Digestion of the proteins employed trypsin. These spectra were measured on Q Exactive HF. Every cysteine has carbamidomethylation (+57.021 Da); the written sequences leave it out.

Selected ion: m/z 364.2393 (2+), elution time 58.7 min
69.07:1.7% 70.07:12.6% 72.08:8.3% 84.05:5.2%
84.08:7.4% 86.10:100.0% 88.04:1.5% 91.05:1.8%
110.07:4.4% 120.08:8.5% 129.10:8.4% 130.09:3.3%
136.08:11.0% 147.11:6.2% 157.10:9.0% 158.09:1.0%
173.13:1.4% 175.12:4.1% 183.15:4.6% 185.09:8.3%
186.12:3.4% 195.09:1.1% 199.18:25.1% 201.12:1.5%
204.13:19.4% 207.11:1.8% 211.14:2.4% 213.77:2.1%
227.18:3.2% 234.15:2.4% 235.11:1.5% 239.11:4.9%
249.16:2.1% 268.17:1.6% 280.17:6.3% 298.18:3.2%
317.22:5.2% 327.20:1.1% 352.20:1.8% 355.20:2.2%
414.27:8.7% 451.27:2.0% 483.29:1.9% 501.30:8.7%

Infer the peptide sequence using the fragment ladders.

A neutral mass of 726.464 Da follows from the precursor at m/z 364.2393 with charge 2+.

For the y series, read from the C-terminus and start from water plus a proton (19.018):
y1 147.11: +128.09 = K
y2 204.13: +57.02 = G
y3 317.22: +113.09 = L/I
y4 414.27: +97.05 = P
y5 501.30: +87.03 = S
Beyond the last y ion, up to the whole peptide (MH+): 226.17 = maybe L/I + L/I

Result: [226.17]SPLGK, incomplete where a mass is shown. L = Leu or Ile.

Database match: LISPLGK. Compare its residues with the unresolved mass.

- LI: calculated 226.168, observed 226.17
Its calculated mass is 726.464 Da, and the precursor gives 726.464.

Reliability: 0.99
Marked peaks:
  70.07 imm(P)
  84.08 imm(K-NH3)
  86.10 imm(L/I)
  129.10 y_1-H2O
  130.09 y_1-NH3
  147.11 y_1
  157.10 internal SP-CO
  173.13 internal IS-CO
  183.15 internal PL-CO
  185.09 internal SP
  186.12 y_2-H2O
  199.18 a_2
  201.12 internal IS
  204.13 y_2
  211.14 internal PL
  227.18 b_2
  268.17 internal PLG
  280.17 internal ISP-H2O
  298.18 internal ISP
  317.22 y_3
  355.20 internal SPLG
  414.27 y_4
  483.29 y_5-H2O
  501.30 y_5